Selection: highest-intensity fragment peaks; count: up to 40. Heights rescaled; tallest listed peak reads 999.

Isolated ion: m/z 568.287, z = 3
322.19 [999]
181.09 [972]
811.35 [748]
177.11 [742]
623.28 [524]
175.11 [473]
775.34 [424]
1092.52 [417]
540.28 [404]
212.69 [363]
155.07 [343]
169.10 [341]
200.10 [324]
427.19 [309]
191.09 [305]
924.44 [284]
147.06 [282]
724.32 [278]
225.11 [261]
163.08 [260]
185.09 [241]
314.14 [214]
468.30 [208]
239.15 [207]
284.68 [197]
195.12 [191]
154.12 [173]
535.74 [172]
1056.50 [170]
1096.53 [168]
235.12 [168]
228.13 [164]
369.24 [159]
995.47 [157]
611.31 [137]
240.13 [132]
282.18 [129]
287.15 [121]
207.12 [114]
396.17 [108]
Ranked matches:
1. [Acetyl]-AAQNLAPALSTGEDFR 99%
Mods: acetylation on the N-terminus
Formula: C73H115N21O26
Matched intensity: 40%
Bond coverage: 10 of 15
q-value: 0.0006
Protein: ribose-phosphate diphosphokinase (CHLRE_09g394550v5, A0A2K3DD97)
Neutral mass: 1701.839 Da
Identified fragments: {"185.09": "b2", "240.13": "int APA", "282.18": "int LAP", "314.14": "int AQN", "322.19": "y2", "427.19": "b4", "540.28": "b5", "611.31": "b6", "623.28": "y5", "724.32": "y6", "811.35": "y7", "924.44": "y8", "995.47": "y9", "1092.52": "y10"}

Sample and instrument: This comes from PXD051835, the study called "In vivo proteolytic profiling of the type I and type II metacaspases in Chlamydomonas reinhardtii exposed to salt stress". Biological source: Chlamydomonas reinhardtii. The proteins had been digested by trypsin. Acquisition was done on Q Exactive HF.